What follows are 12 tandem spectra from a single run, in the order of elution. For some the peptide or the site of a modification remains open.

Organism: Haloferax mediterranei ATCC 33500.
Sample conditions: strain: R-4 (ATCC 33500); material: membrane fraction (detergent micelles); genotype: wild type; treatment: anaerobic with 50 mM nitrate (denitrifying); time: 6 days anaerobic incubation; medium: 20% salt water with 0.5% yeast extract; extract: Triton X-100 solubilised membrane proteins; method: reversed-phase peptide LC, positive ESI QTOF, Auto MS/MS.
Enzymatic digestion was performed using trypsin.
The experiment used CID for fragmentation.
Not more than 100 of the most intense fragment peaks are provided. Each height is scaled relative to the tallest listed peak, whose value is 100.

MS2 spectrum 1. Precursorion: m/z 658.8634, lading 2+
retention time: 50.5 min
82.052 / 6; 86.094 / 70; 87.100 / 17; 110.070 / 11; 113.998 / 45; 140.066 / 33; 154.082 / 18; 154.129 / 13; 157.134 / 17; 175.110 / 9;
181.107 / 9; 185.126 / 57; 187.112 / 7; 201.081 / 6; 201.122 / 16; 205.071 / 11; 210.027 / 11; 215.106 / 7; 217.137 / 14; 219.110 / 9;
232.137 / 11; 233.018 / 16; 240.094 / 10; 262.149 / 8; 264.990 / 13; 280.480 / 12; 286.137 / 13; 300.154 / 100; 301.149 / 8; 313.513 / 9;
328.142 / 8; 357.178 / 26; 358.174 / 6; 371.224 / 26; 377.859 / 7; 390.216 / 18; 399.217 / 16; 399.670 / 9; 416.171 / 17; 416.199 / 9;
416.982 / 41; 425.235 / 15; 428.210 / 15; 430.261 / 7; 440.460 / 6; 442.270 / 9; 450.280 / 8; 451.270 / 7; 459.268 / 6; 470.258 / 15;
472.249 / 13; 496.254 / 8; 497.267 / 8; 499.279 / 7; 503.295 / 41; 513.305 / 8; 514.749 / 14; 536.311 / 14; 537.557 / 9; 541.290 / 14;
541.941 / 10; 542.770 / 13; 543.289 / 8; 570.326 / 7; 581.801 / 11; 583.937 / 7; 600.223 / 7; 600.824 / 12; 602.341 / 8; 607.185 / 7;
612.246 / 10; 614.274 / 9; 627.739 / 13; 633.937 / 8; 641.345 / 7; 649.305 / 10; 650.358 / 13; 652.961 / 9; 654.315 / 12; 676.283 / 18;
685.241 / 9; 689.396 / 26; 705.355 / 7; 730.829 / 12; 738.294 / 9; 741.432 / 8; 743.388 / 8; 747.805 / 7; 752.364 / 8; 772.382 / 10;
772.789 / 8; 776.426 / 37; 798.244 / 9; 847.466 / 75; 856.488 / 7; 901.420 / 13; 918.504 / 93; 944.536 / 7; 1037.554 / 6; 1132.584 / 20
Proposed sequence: IADVAASSVLQSR, 0.99
Elemental formula: C55H97N17O20; Mass error: +2.0 ppm; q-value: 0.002
Fragment annotation: 86.094 (immonium L/I), 157.134 (a2), 185.126 (b2), 262.149 (y2), 286.137 (ADV internal), 300.154 (b3), 357.178 (ADVA internal), 390.216 (y3), 399.217 (b4), 470.258 (b5), 503.295 (y4), 513.305 (a6), 541.290 (b6), 650.358 (parent-NH3²⁺), 689.396 (y6), 776.426 (y7), 847.466 (y8), 918.504 (y9), 1037.554 (b11-H2O), 1132.584 (y11)

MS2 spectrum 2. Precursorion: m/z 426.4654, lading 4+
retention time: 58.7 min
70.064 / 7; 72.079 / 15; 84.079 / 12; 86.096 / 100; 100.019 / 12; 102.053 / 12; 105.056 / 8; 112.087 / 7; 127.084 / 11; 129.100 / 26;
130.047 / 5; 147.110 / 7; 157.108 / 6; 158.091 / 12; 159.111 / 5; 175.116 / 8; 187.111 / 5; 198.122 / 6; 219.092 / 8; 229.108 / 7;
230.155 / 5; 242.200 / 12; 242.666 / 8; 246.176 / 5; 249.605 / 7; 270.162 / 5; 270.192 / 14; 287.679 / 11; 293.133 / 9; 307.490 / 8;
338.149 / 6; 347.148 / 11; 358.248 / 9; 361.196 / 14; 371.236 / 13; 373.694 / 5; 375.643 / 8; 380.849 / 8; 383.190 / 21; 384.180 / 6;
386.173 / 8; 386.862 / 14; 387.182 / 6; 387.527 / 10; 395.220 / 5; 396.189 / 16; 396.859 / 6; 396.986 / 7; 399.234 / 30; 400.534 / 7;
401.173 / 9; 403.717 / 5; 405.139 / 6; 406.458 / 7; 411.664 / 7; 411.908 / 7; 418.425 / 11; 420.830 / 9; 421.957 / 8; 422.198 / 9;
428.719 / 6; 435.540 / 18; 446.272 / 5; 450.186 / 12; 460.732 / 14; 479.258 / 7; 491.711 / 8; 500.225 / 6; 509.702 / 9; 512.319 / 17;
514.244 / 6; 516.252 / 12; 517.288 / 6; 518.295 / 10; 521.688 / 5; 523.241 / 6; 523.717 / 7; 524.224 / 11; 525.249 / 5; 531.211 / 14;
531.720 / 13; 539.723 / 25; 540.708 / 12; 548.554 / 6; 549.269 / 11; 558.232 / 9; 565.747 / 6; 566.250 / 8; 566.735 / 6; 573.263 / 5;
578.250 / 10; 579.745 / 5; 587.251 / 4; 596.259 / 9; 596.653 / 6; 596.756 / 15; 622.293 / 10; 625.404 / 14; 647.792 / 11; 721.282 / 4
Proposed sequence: RLEILEQEHGVWR and a calcium ion in place of two protons (+37.947 Da), position not fixed by the fragments, 0.90
Fragment annotation: 72.079 (immonium V), 86.096 (immonium L/I), 112.087 (immonium R-NH3), 127.084 (b2-NH3²⁺), 157.108 (y1-H2O), 158.091 (y1-NH3), 175.116 (y1), 242.200 (a2), 270.192 (b2), 361.196 (y2), 371.236 (a3), 383.190 (y6-H2O²⁺), 396.189 (b9³⁺), 399.234 (b3), 421.957 (parent-H2O⁴⁺), 435.540 (y10³⁺), 460.732 (b7²⁺), 512.319 (b4), 516.252 (y12³⁺), 517.288 (y4), 525.249 (b8²⁺), 531.211 (y8-NH3²⁺), 539.723 (y8²⁺), 587.251 (y9-H2O²⁺), 596.259 (y9²⁺), 622.293 (b10²⁺), 625.404 (b5)

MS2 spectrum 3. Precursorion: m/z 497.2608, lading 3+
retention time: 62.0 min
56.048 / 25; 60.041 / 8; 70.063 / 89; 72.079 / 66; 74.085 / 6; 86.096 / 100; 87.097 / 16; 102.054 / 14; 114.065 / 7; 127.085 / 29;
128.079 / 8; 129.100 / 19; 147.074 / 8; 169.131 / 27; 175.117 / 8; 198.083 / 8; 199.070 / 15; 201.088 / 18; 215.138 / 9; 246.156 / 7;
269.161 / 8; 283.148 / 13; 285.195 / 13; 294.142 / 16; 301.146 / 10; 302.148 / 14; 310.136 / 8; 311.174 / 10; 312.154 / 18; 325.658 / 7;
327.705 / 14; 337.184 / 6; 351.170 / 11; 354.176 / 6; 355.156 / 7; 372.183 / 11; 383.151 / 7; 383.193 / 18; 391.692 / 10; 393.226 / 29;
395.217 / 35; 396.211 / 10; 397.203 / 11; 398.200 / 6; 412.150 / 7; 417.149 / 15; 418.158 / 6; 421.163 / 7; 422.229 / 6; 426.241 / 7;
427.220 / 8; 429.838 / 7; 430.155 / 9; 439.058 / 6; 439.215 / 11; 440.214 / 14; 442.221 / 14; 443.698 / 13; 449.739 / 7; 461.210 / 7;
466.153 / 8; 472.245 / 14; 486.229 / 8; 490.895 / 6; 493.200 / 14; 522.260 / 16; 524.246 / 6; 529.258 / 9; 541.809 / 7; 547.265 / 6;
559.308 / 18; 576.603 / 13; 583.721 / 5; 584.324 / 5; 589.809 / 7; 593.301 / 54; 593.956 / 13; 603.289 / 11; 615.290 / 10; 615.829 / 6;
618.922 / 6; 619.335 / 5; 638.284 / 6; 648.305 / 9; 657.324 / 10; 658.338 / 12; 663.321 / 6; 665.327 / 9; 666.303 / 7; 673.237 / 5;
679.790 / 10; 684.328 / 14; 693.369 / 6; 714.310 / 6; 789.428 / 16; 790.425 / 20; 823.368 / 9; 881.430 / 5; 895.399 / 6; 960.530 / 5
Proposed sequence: ESLAEK(carb)PVAEFAR, 0.90
Elemental formula: C65H104N18O22; Mass error: +2.2 ppm; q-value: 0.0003
Fragment annotation: 70.063 (immonium P), 72.079 (immonium V), 86.096 (immonium L/I), 87.097 (immonium L/I iso1), 102.054 (a1), 175.117 (y1), 199.070 (b2-H2O), 201.088 (AE internal), 246.156 (y2), 269.161 (K(carb)P internal), 312.154 (b3-H2O), 351.170 (b6²⁺), 383.193 (b4-H2O), 393.226 (y3), 395.217 (y7²⁺), 398.200 (EK(carb)P internal), 472.245 (y8-NH3²⁺), 522.260 (y4), 593.301 (y5), 658.338 (b12²⁺), 684.328 (b6-NH3), 789.428 (y7), 960.530 (y8)

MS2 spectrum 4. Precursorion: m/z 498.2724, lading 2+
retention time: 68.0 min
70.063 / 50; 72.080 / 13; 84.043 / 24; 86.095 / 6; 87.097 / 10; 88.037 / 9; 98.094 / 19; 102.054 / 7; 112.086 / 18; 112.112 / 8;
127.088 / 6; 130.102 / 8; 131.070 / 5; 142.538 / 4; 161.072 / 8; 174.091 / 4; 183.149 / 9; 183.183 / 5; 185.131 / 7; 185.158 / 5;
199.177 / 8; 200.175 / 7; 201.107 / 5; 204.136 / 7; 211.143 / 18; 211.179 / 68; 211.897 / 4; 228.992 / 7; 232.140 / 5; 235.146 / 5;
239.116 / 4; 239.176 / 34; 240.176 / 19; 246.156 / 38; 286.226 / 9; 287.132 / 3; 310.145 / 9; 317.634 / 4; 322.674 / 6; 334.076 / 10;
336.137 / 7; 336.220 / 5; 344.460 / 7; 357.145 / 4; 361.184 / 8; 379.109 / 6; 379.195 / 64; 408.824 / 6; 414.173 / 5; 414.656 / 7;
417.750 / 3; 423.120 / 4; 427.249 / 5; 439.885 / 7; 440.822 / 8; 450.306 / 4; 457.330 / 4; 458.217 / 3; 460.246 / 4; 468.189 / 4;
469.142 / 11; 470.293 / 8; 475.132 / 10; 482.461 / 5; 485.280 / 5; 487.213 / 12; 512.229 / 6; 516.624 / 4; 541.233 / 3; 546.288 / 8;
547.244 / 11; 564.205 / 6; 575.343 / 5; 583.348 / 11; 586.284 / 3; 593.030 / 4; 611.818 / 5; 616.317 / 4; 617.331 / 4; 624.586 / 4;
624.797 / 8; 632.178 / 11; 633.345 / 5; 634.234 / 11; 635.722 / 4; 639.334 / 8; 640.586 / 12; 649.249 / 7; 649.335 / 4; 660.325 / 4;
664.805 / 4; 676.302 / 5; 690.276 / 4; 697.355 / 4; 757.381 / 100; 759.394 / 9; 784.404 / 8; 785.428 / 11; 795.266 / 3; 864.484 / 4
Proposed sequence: not identified

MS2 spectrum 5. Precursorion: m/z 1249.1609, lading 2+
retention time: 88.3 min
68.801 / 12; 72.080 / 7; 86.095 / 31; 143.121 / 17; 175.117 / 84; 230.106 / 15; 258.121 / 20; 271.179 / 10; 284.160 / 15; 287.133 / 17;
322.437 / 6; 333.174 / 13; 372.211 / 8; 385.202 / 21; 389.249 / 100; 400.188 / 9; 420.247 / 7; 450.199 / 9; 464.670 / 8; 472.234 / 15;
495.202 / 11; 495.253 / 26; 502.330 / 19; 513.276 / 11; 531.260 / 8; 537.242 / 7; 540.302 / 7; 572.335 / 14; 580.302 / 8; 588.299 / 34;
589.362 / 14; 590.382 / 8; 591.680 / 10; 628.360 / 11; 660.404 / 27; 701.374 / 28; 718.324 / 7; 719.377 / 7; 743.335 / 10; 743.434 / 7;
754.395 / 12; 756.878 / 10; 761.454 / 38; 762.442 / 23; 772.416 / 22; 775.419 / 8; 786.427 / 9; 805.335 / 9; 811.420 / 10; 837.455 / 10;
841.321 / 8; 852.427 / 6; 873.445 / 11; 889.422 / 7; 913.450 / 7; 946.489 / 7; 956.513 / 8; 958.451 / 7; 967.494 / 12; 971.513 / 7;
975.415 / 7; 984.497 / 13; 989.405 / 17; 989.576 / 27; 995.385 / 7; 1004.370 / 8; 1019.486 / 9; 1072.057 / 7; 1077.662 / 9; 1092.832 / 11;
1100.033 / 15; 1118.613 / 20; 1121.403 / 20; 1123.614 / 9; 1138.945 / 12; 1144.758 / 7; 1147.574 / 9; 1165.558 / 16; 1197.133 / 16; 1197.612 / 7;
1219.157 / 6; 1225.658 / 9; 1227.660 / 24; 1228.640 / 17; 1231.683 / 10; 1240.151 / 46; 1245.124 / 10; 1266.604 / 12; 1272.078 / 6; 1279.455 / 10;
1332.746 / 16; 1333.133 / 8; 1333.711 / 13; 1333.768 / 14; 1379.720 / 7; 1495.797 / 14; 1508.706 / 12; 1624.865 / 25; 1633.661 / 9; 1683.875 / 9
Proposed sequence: STLTQGLATEYTLEGK(carb)TASITLR, 0.90
Elemental formula: C107H181N29O39; Mass error: +0.0 ppm; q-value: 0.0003
Fragment annotation: 86.095 (immonium L/I), 175.117 (y1), 271.179 (y2-NH3), 284.160 (b3-H2O), 287.133 (TQG internal), 385.202 (b4-H2O), 389.249 (y3), 502.330 (y4), 513.276 (b5-H2O), 572.335 (y5-NH3), 588.299 (b6), 589.362 (y5), 660.404 (y6), 701.374 (b7), 743.434 (y7-H2O), 754.395 (b8-H2O), 761.454 (y7), 772.416 (b8), 984.497 (b10-H2O), 989.576 (y9), 1118.613 (y10), 1147.574 (b11-H2O), 1165.558 (b11), 1197.133 (y22-NH3²⁺), 1231.683 (y11), 1240.151 (parent-H2O²⁺), 1266.604 (b12), 1332.746 (y12), 1379.720 (b13), 1495.797 (y13), 1624.865 (y14)

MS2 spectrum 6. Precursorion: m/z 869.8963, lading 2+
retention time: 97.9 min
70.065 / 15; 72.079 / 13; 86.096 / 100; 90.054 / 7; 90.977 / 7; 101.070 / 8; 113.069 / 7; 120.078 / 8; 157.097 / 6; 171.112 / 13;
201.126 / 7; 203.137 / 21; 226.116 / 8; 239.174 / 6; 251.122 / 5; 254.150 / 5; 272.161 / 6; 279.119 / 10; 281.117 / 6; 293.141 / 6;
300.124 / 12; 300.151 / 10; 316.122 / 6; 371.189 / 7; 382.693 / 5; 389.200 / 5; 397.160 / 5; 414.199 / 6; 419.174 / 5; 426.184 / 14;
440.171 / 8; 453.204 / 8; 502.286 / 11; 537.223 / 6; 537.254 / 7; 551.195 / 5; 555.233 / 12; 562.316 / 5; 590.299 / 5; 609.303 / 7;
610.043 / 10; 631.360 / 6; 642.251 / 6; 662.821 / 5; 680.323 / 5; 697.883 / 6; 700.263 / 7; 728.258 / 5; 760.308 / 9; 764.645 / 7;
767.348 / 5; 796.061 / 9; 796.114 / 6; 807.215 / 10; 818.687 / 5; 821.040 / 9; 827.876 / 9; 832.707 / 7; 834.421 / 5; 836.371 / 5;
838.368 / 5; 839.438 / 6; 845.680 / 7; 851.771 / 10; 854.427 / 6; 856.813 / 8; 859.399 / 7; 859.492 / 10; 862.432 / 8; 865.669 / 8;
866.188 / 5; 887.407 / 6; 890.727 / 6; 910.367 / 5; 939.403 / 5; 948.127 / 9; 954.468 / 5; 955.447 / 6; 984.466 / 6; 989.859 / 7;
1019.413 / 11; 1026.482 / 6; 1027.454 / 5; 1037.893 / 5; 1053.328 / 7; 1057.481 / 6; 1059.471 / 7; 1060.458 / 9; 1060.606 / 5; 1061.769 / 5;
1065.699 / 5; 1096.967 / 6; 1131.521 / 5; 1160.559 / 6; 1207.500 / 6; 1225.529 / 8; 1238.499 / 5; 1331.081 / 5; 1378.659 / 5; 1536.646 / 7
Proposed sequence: FMFEYGYANNLGELA, 0.99
Elemental formula: C81H111N17O24S; Mass error: +4.1 ppm; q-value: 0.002
Fragment annotation: 86.096 (immonium L/I), 90.054 (y1), 203.137 (y2), 251.122 (a2), 279.119 (b2), 371.189 (y4-H2O), 389.200 (y4), 414.199 (NLGE internal), 426.184 (b3), 502.286 (y5), 537.223 (b4-H2O), 555.233 (b4), 1536.646 (b13)

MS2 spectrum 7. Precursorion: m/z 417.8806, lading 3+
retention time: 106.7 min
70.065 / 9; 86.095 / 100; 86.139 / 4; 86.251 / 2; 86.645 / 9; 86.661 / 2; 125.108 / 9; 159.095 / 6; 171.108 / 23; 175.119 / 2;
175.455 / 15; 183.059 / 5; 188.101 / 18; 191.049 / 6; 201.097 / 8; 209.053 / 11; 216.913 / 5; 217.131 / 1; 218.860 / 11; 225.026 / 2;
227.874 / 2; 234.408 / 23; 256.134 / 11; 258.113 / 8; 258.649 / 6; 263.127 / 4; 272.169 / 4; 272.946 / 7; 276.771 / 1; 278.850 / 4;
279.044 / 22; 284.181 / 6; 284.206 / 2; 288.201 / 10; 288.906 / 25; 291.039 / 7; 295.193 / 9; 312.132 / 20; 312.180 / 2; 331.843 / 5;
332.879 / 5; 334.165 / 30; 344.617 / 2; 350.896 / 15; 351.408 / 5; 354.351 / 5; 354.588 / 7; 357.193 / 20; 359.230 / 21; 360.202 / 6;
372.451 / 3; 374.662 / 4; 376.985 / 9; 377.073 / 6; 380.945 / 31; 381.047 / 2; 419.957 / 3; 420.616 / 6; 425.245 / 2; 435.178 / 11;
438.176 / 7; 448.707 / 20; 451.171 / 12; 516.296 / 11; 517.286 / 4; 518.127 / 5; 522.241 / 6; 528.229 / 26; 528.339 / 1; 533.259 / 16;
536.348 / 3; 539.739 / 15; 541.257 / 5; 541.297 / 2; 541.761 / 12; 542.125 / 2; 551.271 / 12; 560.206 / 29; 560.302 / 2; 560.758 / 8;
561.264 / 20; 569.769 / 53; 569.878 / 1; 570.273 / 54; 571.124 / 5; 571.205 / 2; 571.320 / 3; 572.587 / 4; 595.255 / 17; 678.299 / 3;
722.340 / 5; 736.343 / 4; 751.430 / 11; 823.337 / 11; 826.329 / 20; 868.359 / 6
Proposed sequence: IGWLDIPMLR plus a calcium ion in place of two protons (+37.947 Da), site not determined, 0.90
Fragment annotation: 70.065 (immonium P), 86.095 (immonium L/I), 159.095 (immonium W), 175.119 (y1), 258.649 (y4²⁺), 288.201 (y2), 357.193 (b3), 516.296 (y4), 541.257 (y8²⁺), 560.758 (y9-H2O²⁺), 561.264 (y9-NH3²⁺), 569.769 (y9²⁺), 570.273 (y9²⁺ iso1), 736.343 (b6)

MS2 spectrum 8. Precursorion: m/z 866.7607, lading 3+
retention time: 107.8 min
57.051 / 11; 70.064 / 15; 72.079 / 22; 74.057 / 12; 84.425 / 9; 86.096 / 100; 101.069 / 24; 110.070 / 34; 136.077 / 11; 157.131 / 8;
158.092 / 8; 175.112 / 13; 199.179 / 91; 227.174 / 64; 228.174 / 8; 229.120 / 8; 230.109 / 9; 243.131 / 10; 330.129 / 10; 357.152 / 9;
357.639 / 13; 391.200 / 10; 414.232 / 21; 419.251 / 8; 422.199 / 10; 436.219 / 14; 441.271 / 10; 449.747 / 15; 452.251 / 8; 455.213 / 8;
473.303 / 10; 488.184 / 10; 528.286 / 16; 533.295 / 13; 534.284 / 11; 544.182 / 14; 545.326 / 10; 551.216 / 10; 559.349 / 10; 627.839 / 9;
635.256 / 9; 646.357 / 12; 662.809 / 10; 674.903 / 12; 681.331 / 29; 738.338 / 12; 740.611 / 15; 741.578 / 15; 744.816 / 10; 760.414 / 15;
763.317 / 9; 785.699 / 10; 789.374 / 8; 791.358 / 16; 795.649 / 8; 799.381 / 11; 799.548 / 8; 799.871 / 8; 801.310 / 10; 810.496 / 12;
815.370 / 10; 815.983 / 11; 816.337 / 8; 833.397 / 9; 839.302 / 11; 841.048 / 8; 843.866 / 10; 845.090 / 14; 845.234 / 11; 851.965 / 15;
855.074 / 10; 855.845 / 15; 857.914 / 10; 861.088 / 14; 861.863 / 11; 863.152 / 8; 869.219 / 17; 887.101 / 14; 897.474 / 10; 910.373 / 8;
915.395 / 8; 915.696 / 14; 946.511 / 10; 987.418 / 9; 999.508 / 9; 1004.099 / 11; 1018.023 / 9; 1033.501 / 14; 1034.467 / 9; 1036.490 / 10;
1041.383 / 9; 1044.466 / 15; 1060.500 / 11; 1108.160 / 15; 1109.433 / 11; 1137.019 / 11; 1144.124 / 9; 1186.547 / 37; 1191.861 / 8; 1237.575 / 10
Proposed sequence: IIVDAFDNLVDAYETHNLPNFR, carrying a sodium ion in place of a proton (+21.982 Da) at an undetermined site, 0.40 or something unlisted, 0.60
Fragment annotation: 70.064 (immonium P), 72.079 (immonium V), 86.096 (immonium L/I), 110.070 (immonium H), 136.077 (immonium Y), 158.092 (y1-NH3), 199.179 (a2), 227.174 (b2), 441.271 (b4), 646.357 (y5), 681.331 (y11²⁺), 760.414 (y6), 799.381 (y13²⁺), 861.088 (parent-NH3³⁺), 897.474 (y7), 1033.501 (b18²⁺), 1137.019 (y19²⁺), 1186.547 (y20²⁺)

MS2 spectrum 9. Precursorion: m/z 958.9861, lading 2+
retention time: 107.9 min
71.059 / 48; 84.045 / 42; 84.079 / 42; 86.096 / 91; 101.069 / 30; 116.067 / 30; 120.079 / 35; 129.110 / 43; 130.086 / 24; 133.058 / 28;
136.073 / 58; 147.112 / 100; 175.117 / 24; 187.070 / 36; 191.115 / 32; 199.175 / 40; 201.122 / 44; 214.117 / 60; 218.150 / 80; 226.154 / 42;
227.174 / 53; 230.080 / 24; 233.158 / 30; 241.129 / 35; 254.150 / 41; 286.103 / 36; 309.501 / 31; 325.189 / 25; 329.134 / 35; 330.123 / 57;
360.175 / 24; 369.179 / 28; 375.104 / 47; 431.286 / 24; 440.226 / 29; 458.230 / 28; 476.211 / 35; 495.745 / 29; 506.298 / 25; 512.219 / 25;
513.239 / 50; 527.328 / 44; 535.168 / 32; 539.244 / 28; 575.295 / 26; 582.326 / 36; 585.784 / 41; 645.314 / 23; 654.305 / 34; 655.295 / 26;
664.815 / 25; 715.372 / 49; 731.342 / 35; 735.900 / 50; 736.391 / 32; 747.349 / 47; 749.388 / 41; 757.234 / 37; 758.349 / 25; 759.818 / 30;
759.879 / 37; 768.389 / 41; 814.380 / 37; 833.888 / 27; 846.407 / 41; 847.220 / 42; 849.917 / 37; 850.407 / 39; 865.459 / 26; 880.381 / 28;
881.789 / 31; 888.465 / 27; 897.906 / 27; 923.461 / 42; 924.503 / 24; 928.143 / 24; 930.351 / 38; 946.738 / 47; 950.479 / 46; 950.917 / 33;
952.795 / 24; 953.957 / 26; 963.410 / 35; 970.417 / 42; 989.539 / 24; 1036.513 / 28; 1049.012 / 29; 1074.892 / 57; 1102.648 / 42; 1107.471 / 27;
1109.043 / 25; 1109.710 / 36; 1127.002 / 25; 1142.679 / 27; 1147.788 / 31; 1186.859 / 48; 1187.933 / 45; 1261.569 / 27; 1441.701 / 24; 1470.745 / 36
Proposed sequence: AFYEQLLEGLVVGEEAK with a sodium ion in place of a proton (+21.982 Da) (unlocalised), 0.90
Fragment annotation: 84.045 (immonium E-H2O), 84.079 (immonium K-NH3), 86.096 (immonium L/I), 120.079 (immonium F), 130.086 (y1-NH3), 136.073 (immonium Y), 147.112 (y1), 191.115 (a2), 201.122 (y2-NH3), 218.150 (y2), 369.179 (y3), 654.305 (y6), 759.879 (y14-NH3²⁺), 768.389 (y14²⁺), 849.917 (y15²⁺), 865.459 (b7), 923.461 (y16²⁺), 950.479 (parent-NH3²⁺)

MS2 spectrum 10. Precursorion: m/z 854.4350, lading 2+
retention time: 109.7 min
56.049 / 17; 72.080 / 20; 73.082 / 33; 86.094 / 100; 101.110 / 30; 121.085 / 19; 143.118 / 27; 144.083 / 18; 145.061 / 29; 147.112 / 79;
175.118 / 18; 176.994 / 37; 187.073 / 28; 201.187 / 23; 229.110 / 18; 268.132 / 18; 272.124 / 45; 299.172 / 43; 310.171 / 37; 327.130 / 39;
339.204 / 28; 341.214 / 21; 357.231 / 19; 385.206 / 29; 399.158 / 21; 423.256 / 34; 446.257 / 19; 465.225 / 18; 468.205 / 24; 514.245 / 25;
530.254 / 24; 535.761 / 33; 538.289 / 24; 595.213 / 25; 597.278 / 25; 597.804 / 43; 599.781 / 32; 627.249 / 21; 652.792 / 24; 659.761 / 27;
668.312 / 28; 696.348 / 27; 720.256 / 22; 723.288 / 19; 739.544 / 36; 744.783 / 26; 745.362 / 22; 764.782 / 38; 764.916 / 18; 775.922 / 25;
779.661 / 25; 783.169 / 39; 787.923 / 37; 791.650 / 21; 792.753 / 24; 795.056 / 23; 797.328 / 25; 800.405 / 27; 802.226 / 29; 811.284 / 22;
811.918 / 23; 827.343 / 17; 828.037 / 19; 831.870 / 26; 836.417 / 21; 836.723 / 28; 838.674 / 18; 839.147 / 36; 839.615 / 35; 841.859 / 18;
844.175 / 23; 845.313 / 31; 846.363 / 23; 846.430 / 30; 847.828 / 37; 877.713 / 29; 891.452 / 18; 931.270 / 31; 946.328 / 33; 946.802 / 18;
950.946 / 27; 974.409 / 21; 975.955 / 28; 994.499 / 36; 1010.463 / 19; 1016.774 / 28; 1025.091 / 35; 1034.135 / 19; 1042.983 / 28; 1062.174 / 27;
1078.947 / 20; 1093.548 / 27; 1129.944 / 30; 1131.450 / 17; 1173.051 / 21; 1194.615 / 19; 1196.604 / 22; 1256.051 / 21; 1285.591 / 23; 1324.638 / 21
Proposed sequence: (carb)-DILETVGHYVDIYK, 0.75 or something unlisted, 0.25
Fragment annotation: 72.080 (immonium V), 86.094 (immonium L/I), 147.112 (y1), 272.124 (b2), 310.171 (y2), 385.206 (b3), 423.256 (y3), 514.245 (b4), 538.289 (y4), 597.278 (b5-H2O), 597.804 (y10²⁺), 696.348 (b6-H2O), 800.405 (y6), 994.499 (y8), 1093.548 (y9), 1194.615 (y10), 1285.591 (b11)

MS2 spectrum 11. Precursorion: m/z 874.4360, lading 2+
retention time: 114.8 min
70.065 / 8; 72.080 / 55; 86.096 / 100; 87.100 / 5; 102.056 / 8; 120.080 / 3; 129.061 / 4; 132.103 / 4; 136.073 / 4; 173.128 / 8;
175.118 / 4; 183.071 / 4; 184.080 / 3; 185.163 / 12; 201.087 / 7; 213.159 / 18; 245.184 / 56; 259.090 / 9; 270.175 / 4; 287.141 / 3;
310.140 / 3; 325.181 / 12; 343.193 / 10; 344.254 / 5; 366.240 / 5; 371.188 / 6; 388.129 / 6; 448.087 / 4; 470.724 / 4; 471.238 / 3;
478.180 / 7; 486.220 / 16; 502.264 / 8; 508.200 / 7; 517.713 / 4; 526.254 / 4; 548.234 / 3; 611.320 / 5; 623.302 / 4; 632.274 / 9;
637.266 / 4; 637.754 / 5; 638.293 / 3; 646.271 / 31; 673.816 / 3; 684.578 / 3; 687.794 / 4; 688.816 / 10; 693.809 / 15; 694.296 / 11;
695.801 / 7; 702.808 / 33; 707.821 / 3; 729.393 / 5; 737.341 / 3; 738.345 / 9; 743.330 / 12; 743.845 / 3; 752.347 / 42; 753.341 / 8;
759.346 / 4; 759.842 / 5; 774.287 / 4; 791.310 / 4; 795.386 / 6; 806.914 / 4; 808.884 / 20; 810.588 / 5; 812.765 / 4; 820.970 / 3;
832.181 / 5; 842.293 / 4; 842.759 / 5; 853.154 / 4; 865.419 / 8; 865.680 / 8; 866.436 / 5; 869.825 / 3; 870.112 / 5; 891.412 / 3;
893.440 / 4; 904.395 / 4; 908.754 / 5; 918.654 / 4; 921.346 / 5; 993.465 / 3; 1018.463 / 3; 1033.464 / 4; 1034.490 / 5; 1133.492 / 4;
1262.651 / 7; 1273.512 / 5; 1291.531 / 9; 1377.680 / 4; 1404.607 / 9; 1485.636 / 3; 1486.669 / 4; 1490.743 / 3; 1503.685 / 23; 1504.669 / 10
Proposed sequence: no confident match

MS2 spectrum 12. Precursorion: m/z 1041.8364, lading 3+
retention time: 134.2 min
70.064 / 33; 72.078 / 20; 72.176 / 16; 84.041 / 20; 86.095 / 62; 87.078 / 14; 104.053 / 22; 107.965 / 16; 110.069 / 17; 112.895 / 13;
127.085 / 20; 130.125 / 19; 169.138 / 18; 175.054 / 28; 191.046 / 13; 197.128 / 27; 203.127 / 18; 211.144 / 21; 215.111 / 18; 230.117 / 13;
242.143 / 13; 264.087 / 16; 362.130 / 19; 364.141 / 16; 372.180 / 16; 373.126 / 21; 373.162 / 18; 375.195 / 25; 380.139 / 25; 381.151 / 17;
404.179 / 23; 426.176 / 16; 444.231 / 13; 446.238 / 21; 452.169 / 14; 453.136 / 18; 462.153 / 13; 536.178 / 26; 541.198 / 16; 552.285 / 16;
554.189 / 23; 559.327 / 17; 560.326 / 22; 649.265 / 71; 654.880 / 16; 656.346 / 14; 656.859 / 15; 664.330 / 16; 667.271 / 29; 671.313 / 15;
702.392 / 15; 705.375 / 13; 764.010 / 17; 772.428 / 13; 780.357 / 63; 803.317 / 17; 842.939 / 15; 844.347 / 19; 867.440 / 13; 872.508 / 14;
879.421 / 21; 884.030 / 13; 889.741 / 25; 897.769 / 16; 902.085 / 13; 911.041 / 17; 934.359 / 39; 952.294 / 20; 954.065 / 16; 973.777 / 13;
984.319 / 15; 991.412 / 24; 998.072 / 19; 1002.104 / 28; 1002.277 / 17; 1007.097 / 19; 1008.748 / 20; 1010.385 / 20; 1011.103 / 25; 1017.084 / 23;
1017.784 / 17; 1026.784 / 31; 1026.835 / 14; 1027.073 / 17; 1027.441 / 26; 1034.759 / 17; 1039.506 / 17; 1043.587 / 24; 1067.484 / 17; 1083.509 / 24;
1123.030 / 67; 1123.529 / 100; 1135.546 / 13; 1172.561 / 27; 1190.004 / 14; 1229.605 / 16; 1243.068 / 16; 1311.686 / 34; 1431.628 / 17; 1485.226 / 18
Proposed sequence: (carb)-MYDTILVPIDGSDSMMPVVEDAAALAAER, 0.40 or something unlisted, 0.60
Fragment annotation: 70.064 (immonium P), 72.078 (immonium V), 86.095 (immonium L/I), 104.053 (immonium M), 175.054 (b1), 215.111 (y4-NH3²⁺), 375.195 (y3), 444.231 (y9²⁺), 446.238 (y4), 453.136 (b3), 536.178 (b4-H2O), 554.189 (b4), 559.327 (y5), 649.265 (b5-H2O), 656.346 (y13²⁺), 667.271 (b5), 772.428 (y8), 780.357 (b6), 879.421 (b7), 1123.030 (y22²⁺), 1123.529 (y22²⁺ iso1), 1172.561 (y23²⁺), 1311.686 (y13)